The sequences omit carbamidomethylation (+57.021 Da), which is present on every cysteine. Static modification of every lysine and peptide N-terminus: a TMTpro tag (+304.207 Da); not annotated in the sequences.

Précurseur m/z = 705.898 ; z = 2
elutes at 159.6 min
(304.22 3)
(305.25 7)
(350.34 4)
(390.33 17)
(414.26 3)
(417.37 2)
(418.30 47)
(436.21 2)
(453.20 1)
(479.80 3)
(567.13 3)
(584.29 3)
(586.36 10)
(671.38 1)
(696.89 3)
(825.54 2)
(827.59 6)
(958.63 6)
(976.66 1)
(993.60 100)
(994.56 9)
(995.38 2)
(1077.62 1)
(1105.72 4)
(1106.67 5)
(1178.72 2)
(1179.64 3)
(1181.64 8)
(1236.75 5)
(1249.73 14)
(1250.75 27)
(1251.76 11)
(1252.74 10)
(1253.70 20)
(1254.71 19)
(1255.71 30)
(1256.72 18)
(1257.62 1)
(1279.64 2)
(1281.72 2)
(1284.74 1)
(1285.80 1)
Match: LPALQMFMR 99%
PTMs: only the fixed ones; Theoretical neutral mass: 1409.7848 Da; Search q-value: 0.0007; Protein match: 55 kDa erythrocyte membrane protein (MPP1, Q00013); Organism: Homo sapiens; Neutral mass: 1409.781 Da
Explained peaks: 390.33 -> a1 | 418.30 -> b1 | 436.21 -> y3-NH3 | 453.20 -> y3 | 584.29 -> y4 | 586.36 -> b3 | 696.89 -> prec-H2O++ | 825.54 -> y6 | 827.59 -> b5 | 958.63 -> b6 | 993.60 -> y8 | 994.56 -> y8 isotope | 1105.72 -> b7 | 1236.75 -> b8

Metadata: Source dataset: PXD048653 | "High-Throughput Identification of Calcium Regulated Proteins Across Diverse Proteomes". The sample derives from Homo sapiens. Sample conditions: strain: HEK293T; material: cell lysate, soluble fraction after heating; treatment: thermal gradient 42-62 °C (PISA); fraction: 2. Proteins were digested with trypsin. Measured on Orbitrap Eclipse (CID). Expect fragment mass errors of up to 0.5 m/z.